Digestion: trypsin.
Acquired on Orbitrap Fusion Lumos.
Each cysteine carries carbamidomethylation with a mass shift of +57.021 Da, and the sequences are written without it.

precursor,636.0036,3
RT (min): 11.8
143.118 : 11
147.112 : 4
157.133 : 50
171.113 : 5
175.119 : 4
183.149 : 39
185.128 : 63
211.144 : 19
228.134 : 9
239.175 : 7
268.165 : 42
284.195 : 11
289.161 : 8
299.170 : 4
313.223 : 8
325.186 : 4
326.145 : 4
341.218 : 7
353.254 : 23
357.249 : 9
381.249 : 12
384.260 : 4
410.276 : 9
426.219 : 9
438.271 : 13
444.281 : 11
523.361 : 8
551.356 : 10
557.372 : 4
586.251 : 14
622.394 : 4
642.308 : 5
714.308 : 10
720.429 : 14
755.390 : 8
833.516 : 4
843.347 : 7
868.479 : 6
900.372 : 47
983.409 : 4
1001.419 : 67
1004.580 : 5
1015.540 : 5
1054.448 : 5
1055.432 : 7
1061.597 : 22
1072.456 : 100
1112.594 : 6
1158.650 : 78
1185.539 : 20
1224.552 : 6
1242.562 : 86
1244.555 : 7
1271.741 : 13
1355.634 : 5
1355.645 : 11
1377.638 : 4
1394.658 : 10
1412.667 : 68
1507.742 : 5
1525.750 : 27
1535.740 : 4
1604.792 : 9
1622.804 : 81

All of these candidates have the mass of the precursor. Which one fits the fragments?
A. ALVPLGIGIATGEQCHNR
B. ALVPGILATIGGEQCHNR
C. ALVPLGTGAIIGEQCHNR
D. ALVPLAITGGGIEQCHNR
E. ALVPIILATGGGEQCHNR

ALVPLGIGIATGEQCHNR (A). b and y ions matched: 19 for A, 16 for B, 15 for C, 12 for D and 13 for E.

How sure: secure, 99%
Ion assignments: 1072.456 (y9), 1242.562 (y11), 1622.804 (y15), 1412.667 (y13), 1001.419 (y8), 185.128 (b2), 157.133 (a2), 900.372 (y7), 1525.750 (y14), 353.254 (a4), 1185.539 (y10), 586.251 (y4), 438.271 (int. PLGIG), 381.249 (b4), 1355.645 (y12), 284.195 (b3), 143.118 (int. LG-CO), 714.308 (y5), 551.356 (b6), 1394.658 (y13-H2O), 1604.792 (y15-H2O), 228.134 (int. GIG), 426.219 (y3), 523.361 (a6), 289.161 (y2), 843.347 (y6), 1055.432 (y9-NH3), 341.218 (int. LGIG), 1224.552 (y11-H2O), 171.113 (int. LG), 1054.448 (y9-H2O), 1507.742 (y14-H2O), 983.409 (y8-H2O), 175.119 (y1)
Looks chimeric with: IPGGNIYISPLK, charge 2, m/z 636.37; its peaks: 147.112 (y1), 211.144 (b2), 268.165 (b3), 325.186 (b4), 357.249 (y3), 444.281 (y4), 720.429 (y6), 833.516 (y7), 1004.580 (y9), 1061.597 (y10), 1158.650 (y11)